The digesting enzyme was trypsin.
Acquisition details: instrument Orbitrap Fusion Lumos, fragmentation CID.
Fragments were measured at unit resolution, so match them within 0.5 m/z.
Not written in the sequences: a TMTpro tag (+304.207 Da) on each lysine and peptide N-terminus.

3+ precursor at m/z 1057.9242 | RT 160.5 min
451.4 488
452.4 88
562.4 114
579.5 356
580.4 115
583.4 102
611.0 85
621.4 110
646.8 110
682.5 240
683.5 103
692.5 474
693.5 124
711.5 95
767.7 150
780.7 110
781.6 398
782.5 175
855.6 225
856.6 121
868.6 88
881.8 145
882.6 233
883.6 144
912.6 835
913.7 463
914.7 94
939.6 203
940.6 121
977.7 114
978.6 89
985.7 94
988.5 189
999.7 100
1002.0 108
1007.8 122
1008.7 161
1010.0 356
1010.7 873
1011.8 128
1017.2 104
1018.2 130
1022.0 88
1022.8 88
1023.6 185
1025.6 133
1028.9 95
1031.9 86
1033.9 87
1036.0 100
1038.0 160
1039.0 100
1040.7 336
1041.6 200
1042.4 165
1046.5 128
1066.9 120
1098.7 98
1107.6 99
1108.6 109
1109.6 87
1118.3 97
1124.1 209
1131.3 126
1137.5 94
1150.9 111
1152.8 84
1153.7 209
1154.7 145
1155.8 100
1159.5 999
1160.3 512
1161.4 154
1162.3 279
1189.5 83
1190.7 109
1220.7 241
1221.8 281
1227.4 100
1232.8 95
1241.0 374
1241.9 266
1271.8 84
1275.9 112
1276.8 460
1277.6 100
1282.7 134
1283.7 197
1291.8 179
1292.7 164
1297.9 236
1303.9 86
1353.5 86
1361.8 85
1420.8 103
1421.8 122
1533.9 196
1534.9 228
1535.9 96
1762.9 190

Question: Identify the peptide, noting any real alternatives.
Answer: MFVVTGPALAEIDLQELQGYLQK
Certainty: 0.99
Other contenders: none in contention

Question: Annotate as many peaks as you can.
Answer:
| m/z | ion |
|---|---|
| 451.4 | y1 |
| 452.4 | y1 isotope |
| 562.4 | y2-NH3 |
| 579.5 | y2 |
| 580.4 | y2 isotope |
| 583.4 | b2 |
| 682.5 | b3 |
| 683.5 | b3 isotope |
| 692.5 | y3 |
| 693.5 | y3 isotope |
| 767.7 | b12++ |
| 781.6 | b4 |
| 782.5 | b4 isotope |
| 855.6 | y4 |
| 856.6 | y4 isotope |
| 881.8 | b14++ |
| 882.6 | b5 |
| 883.6 | b5 isotope |
| 912.6 | y5 |
| 913.7 | y5 isotope |
| 939.6 | b6 |
| 940.6 | b6 isotope |
| 1010.0 | b16++ |
| 1023.6 | y6-NH3 |
| 1040.7 | y6 |
| 1041.6 | y6 isotope |
| 1066.9 | b17++ |
| 1107.6 | b8 |
| 1153.7 | y7 |
| 1154.7 | y7 isotope |
| 1159.5 | b19++ |
| 1220.7 | b9 |
| 1241.0 | b20++ |
| 1282.7 | y8 |
| 1291.8 | b10 |
| 1292.7 | b10 isotope |
| 1420.8 | b11 |
| 1533.9 | b12 |
| 1534.9 | b12 isotope |

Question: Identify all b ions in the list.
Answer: b2, b3, b4, b5, b6, b8, b9, b10, b11, b12, b14, b16, b17, b19 and b20.

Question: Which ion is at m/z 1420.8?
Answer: Assignment for m/z 1420.8: b11, i.e. the first 11 residues (MFVVTGPALAE), charge 1+.